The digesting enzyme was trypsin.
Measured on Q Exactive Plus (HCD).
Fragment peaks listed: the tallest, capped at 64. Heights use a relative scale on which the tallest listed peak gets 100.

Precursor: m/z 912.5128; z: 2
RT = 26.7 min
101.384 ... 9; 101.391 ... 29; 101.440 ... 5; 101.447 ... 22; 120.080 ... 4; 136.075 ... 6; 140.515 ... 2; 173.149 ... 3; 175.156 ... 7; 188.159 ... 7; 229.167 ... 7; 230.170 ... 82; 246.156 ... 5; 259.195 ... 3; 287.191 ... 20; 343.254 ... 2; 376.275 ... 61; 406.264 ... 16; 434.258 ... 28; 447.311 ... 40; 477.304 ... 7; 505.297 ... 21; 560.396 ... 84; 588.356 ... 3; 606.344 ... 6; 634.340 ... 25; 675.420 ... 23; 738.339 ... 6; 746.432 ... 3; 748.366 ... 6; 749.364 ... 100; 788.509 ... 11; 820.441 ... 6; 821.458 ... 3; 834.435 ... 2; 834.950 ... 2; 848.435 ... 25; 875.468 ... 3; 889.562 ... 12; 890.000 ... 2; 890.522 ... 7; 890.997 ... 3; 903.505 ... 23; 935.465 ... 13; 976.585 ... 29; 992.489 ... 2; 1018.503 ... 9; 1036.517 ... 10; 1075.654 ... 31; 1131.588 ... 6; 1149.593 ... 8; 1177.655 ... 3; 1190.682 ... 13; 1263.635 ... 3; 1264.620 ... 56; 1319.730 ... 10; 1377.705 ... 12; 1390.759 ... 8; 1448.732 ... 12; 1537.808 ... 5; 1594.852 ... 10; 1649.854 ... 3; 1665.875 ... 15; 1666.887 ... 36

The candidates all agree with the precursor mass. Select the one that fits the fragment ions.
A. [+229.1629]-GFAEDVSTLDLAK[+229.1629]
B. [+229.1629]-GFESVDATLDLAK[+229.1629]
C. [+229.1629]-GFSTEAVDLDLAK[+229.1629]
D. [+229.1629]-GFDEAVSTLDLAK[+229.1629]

A, i.e. [+229.1629]-GFAEDVSTLDLAK[+229.1629].

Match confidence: very strong, 99%
Fragment ions: 120.080 is immonium F; 230.170 is intact tag; 259.195 is a1; 287.191 is b1; 376.275 is y1; 406.264 is a2; 434.258 is b2; 447.311 is y2; 477.304 is a3; 505.297 is b3; 560.396 is y3; 606.344 is a4; 634.340 is b4; 675.420 is y4; 749.364 is b5; 788.509 is y5; 820.441 is a6; 848.435 is b6; 889.562 is y6; 903.505 is precursor-H2O++; 935.465 is b7; 976.585 is y7; 1018.503 is b8-H2O; 1036.517 is b8; 1075.654 is y8; 1131.588 is b9-H2O; 1149.593 is b9; 1190.682 is y9; 1264.620 is b10; 1319.730 is y10; 1377.705 is b11; 1390.759 is y11; 1448.732 is b12